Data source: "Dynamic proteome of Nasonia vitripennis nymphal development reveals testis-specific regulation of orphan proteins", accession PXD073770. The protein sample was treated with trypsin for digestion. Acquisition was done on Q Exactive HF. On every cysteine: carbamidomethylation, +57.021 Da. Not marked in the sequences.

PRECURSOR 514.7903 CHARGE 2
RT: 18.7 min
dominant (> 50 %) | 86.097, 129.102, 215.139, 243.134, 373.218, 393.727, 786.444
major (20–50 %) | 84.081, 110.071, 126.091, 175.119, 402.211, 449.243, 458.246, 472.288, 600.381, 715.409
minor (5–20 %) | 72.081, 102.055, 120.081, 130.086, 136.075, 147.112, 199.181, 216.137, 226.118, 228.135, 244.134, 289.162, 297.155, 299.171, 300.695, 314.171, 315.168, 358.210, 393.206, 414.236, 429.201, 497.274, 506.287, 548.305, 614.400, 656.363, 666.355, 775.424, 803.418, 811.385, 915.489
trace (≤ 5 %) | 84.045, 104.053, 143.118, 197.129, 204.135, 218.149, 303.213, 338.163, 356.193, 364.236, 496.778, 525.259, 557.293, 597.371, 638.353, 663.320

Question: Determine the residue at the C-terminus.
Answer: R, that is, arginine.

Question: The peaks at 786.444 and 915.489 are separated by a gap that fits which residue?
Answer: The residue mass of glutamate (E) is 129.043, which matches the gap of 129.045.

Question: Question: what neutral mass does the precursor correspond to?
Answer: Neutral mass = 2 × (m/z − 1.00728) = 1027.566 Da.

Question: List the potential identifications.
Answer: LEADKVPTR
Est. probability: 99%
Other possibilities: none in contention

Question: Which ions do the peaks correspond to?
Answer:
373.218	y3
215.139	a2
86.097	imm(L/I)
243.134	b2
786.444	y7
393.727	y7++
600.381	y5
472.288	y4
84.081	imm(K-NH3)
458.246	y8++
175.119	y1
715.409	y6
449.243	y8-H2O++
656.363	b6
300.695	y5++
314.171	b3
102.055	imm(E)
72.081	imm(V)
915.489	y8
429.201	b4
414.236	int ADKV
315.168	int ADK
228.135	y4-NH3++
358.210	y6++
356.193	y3-NH3
84.045	imm(E-H2O)
557.293	b5
638.353	b6-H2O
197.129	int VP

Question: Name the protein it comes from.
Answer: Titin (A0A7M7QQV0), residues 2461 to 2469; number of other genes with the same peptide: 8.

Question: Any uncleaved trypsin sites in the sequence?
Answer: Missed sites: 1, after K5.

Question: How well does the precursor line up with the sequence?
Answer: Expected m/z 514.7904; deviation -0.2 ppm.